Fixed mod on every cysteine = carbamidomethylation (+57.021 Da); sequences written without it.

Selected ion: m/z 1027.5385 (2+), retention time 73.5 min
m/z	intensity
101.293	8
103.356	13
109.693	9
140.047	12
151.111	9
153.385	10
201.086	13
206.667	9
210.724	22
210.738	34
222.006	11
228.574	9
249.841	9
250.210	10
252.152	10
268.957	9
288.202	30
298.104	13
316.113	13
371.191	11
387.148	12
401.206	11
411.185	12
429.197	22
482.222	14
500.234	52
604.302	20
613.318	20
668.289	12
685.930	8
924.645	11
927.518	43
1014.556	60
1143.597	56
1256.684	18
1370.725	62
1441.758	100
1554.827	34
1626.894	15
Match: EADLAIANLESPLINSDIR [near certain, 99%]
Mods: none; Elemental formula: C88H148N24O32; Theoretical neutral mass: 2053.0691 Da; Error: -3.3 ppm; Bond coverage: 12 of 18; Protein match: Uncharacterized protein LOC116304060 (LOC116304060, A0A6P8IR37); Residues: 73-91; Observed mass: 2053.062 Da
Assigned peaks:
101.293	8	?
103.356	13	?
109.693	9	?
140.047	12	?
151.111	9	?
153.385	10	?
201.086	13	b2
206.667	9	?
210.724	22	?
210.738	34	?
222.006	11	?
228.574	9	?
249.841	9	?
250.210	10	?
252.152	10	?
268.957	9	?
288.202	30	y2
298.104	13	b3-H2O
316.113	13	b3
371.191	11	internal ADLA
387.148	12	?
401.206	11	?
411.185	12	b4-H2O
429.197	22	b4
482.222	14	b5-H2O
500.234	52	b5
604.302	20	y5
613.318	20	b6
668.289	12	?
685.930	8	?
924.645	11	?
927.518	43	y8
1014.556	60	y9
1143.597	56	y10
1256.684	18	y11
1370.725	62	y12
1441.758	100	y13
1554.827	34	?
1626.894	15	?

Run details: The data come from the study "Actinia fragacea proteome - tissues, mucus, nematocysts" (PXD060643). Species: Actinia fragacea. enzyme=trypsin. The peptides were measured on Q Exactive HF.